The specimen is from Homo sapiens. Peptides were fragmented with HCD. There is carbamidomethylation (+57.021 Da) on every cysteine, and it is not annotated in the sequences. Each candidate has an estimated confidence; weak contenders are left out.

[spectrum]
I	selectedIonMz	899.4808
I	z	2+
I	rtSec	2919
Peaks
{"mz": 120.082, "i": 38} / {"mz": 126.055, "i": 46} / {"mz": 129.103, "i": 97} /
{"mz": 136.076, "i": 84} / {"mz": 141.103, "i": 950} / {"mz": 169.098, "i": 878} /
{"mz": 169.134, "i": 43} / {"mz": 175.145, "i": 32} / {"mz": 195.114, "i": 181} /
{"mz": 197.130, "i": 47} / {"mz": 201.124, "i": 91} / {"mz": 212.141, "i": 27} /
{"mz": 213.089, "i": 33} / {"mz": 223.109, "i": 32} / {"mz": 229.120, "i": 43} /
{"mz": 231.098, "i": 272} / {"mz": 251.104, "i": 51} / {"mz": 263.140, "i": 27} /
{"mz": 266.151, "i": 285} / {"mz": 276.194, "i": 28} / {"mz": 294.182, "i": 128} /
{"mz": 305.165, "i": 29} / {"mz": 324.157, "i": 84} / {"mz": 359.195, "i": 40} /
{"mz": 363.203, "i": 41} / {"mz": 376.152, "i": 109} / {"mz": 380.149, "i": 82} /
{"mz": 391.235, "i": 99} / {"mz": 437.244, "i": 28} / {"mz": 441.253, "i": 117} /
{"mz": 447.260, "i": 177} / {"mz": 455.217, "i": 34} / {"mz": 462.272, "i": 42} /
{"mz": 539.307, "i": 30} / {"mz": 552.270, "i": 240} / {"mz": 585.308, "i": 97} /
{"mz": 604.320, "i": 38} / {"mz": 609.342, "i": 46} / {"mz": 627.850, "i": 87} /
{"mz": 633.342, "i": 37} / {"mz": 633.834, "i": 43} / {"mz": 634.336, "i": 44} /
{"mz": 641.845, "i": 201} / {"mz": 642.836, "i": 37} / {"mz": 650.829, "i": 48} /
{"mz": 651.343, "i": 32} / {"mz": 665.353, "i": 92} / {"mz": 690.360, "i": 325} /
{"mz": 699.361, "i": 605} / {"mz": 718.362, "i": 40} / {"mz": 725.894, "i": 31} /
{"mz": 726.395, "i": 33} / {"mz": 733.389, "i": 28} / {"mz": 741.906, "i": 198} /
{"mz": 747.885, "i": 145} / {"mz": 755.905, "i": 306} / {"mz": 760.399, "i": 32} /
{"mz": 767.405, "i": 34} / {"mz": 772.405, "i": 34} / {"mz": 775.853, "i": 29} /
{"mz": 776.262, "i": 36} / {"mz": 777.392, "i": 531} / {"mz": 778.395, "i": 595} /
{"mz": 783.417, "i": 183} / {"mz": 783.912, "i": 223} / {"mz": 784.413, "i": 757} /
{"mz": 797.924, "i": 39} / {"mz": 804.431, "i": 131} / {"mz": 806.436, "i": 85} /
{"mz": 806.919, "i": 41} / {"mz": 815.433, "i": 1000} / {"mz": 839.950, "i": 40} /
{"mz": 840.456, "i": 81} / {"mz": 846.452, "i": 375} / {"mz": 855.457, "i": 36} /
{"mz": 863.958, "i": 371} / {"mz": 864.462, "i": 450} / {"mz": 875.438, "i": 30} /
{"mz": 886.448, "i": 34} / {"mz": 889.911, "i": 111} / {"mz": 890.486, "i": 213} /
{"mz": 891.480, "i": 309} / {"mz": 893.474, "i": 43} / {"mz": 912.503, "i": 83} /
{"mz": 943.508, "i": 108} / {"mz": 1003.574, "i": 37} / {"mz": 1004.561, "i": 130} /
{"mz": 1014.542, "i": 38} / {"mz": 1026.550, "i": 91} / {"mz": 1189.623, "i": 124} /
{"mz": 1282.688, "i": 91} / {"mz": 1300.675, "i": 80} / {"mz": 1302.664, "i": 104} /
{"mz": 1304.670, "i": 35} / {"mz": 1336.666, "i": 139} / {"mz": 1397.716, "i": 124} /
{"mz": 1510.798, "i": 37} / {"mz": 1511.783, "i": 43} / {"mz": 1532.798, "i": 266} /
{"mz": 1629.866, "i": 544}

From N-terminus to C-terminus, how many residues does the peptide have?
16 amino acid residues.

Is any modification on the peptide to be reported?
No, there is none to report.

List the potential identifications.
1. APPPVFYNKPPEIDIT [0.99]

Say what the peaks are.
y7+ 784.413, y8+ 912.503, y9+ 1026.550, y10+ 1189.623, y13+ 1532.798, y14+ 1629.866, y14++ 815.433, y15++ 863.958, b2+ 169.098, b3+ 266.151, b4+ 363.203, b5+ 462.272, b6+ 609.342, b7+ 772.405, b8+ 886.448, b9+ 1014.542, b13++ 725.894, b15++ 839.950, y14-H2O++ 806.436, y14-NH3++ 806.919, a2+ 141.103, int(PV-CO) 169.134, int(PP) 195.114, int(PV) 197.130, int(ID-CO) 201.124, int(ID) 229.120, int(PPV) 294.182, int(PPE) 324.157, int(PPPV) 391.235, int(PPEI) 437.244, int(PPVF) 441.253, int(PEID) 455.217, int(PPEID) 552.270, int(PPEIDI) 665.353, int(PPVFYN) 718.362, Imm-F 120.082, Imm-Y 136.076, b13++ isotope 726.395, y15++ isotope 864.462

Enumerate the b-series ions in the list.
b2, b3, b4, b5, b6, b7, b8, b9, b13 and b15.